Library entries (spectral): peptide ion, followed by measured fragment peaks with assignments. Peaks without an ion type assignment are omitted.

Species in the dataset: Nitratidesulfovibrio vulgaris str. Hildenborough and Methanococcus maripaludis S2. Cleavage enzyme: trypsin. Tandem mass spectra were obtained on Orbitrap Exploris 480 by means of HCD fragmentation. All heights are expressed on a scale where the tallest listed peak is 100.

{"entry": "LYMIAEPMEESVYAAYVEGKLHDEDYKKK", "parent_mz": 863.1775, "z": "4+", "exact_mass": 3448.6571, "mz_values": [102.0551,104.0530,129.1025,136.0759,147.1130,249.1604,275.2088,277.1556,314.1726,316.1713,408.1965,445.1969,479.2336,487.1875,566.3669,721.3613,745.3901,794.9223,810.4320,876.4570,910.4461,911.9736,947.4900,1029.0278,1062.5386,1078.5618,1122.0775,1186.5919,1251.1198,1316.6443,1365.1720], "intensity_values": [21,12,31,54,21,70,9,85,9,12,42,29,10,18,14,11,12,14,8,21,100,24,29,57,11,15,36,26,32,13,45], "ion": ["imm E","imm M","y1-H2O","imm Y","y1","a2","y2","b2","internal IAE","internal MIA","b3","internal EESV","internal YMIA","internal EPME","y4","b6","y12++","y13++","y6","y14++","y23+++","y15++","y16++","y17++","y8","y18++","y19++","y20++","y21++","y22++","y23++"]}
Match probability: 98%

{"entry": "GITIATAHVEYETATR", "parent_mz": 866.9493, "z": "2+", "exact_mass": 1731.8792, "mz_values": [110.0717,143.1184,171.1136,175.1195,187.1444,215.1393,244.1662,254.1509,259.1420,272.1616,276.1686,286.1780,347.2066,357.2525,367.2354,385.2466,428.2898,438.2745,448.2534,456.2822,497.2737,529.3374,539.3228,553.2692,557.3321,577.2957,588.7911,610.3600,628.3727,639.3120,665.8247,674.8315,722.3664,731.3740,731.8749,737.4313,740.3611,747.4189,765.4293,772.8888,773.3891,781.8982,851.3963,857.9485,858.4443,864.4993,869.4037,968.4734,993.5399,1105.5319,1156.6008,1176.5698,1277.6167,1285.6411,1331.6389,1348.6561,1461.7484], "intensity_values": [10,20,16,13,9,7,14,27,3,57,6,7,5,6,22,13,8,11,18,10,8,4,10,22,6,9,8,13,5,21,5,28,4,17,19,9,24,3,18,6,6,33,3,20,28,14,56,59,7,100,3,52,69,5,4,64,9], "ion": ["imm H","a2","b2","y1","internal IT-CO","internal IT","a3","b3-H2O","y2-NH3","b3","y2","internal TIA","y3","a4","b4-H2O","b4","a5","b5-H2O","y4","b5","b10++","a6","b6-H2O","y9++","b6","y5","y10++","b7-H2O","b7","y11++","y12-H2O++","y12++","y13-H2O++","y13++","y13++ 13C","a8","y6","b8-H2O","b8","y14-H2O++","y14-NH3++","y14++","y7-H2O","precursor-H2O++","precursor-NH3++","b9","y7","y8","b10","y9","b11","y10","y11","b12","y12-NH3","y12","y13"]}
Match probability: 99%

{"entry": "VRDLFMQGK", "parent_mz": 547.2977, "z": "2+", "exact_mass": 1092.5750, "mz_values": [101.0714,101.1079,104.0533,120.0812,129.1027,130.0867,147.1133,186.0886,186.1240,187.1085,204.1351,239.1508,256.1777,260.1080,314.1835,315.1674,332.1971,354.1793,371.2047,381.7025,446.2088,456.2947,463.2354,467.2666,474.2484,484.2900,489.2481,497.7611,538.7853,603.3644,610.2999,614.3331,631.3589,723.3849,734.4050,762.3998,838.4168,862.4643,873.4401,890.4589,919.4843,930.4587,947.4811,977.4938], "intensity_values": [21,4,24,12,54,21,33,4,20,5,77,10,7,5,18,33,16,5,14,3,3,4,15,3,4,17,4,3,56,17,10,4,82,6,43,100,13,31,3,80,19,5,39,5], "ion": ["imm Q","imm K","imm M","imm F","y1-H2O","y1-NH3","y1","internal QG","y2-H2O","y2-NH3","y2","b2-NH3","b2","internal MQ","y3-H2O","y3-NH3","y3","b3-NH3","b3","b6++","y4-NH3","a4","y4","b4-NH3","b8++","b4","y8-NH3++","y8++","precursor-NH3++","a5","y5","b5-NH3","b5","y6","a6","b6","y7","a7","b7-NH3","b7","a8","b8-NH3","b8","y8-NH3"]}
Match probability: 99%

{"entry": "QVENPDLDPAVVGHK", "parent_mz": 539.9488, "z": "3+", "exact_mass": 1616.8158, "mz_values": [101.0714,102.0554,110.0718,129.1028,130.0868,141.1028,147.1134,169.0977,185.0927,195.0903,200.1404,201.1246,210.1249,211.1085,212.1050,213.0876,226.0832,228.1356,229.1188,244.0937,266.1620,268.1670,284.1267,284.1737,294.1574,326.1736,327.1318,339.1649,340.1514,341.1949,354.2153,357.1765,393.2271,411.7311,422.2517,440.2648,441.2001,453.2111,454.1982,471.2214,561.3185,565.3052,574.3118,610.3711,665.2917,666.2816,683.3027,707.4235,778.3683,796.3892,804.4398,822.4524,893.4049,894.3851,911.4111,935.5370,1050.5670,1147.6141], "intensity_values": [4,10,15,12,3,8,7,12,6,4,16,3,4,9,5,18,7,8,9,9,4,5,3,8,3,6,3,4,5,19,59,5,3,4,4,25,33,21,9,28,9,3,23,23,24,10,22,100,3,3,3,24,14,11,7,12,6,3], "ion": ["a1","imm E","imm H","y1-H2O","y1-NH3","internal PA-CO","y1","internal PA","internal PD-CO","internal GH","a2","internal VE-CO","b2-H2O","b2-NH3","internal NP","internal PD","internal EN-H2O","b2","internal VE","internal EN","y2-H2O","internal PAV","internal DPA","y2","internal VGH","internal PDL","internal NPD","b3-H2O","b3-NH3","y3","y7++","b3","internal VVGH","y8++","y4-H2O","y4","internal PDLD","b4-H2O","b4-NH3","b4","internal PAVVGH","y11-H2O++","y11++","y6","b6-H2O","b6-NH3","b6","y7","b7-H2O","b7","y8-H2O","y8","b8-H2O","b8-NH3","b8","y9","y10","y11"]}
Match probability: 99%

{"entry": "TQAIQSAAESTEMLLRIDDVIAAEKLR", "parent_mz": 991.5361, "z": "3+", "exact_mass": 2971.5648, "mz_values": [101.0715,175.1197,202.1196,212.1036,213.0878,230.1145,283.1422,284.1233,301.1518,313.1885,386.2411,396.2253,397.2122,414.2368,416.3002,524.2848,525.2715,542.2955,629.3253,682.3494,687.4180,699.9156,756.4568,800.5001,878.5144,879.0132,899.5725,943.0312,943.5300,985.8610,1014.5939,1037.0825,1037.5776,1093.0927,1101.6116,1129.5996,1137.1271,1137.6215,1172.6359,1173.1414,1207.1520,1207.6425,1216.1555,1271.1849,1271.6797,1272.1785,1280.1908,1336.7402,1363.7441,1364.2417,1372.2579], "intensity_values": [4,5,4,5,2,71,4,4,100,6,14,3,3,21,4,3,3,6,4,2,3,2,2,2,3,4,14,3,3,4,7,13,24,3,11,3,24,58,19,49,2,6,38,5,24,41,38,12,3,8,19], "ion": ["imm Q","y1","a2","b2-H2O","b2-NH3","b2","b3-H2O","b3-NH3","b3","internal QAI","a4","b4-H2O","b4-NH3","b4","y3","b5-H2O","b5-NH3","b5","b6","b7-H2O","y6","y12++","y13++","y7","y15++","y15++ 13C","y8","y16++","y16++ 13C","precursor-NH3+++","y9","y18++","y18++ 13C","y19-NH3++","y19++","y10","y20++","y20++ 13C","y21++","y21++ 13C","y22-H2O++","y22-NH3++","y22++","y23-H2O++","y23-NH3++","y23-NH3++ 13C","y23++","y24++","y25-NH3++","y25-NH3++ 13C","y25++"]}
Match probability: 99%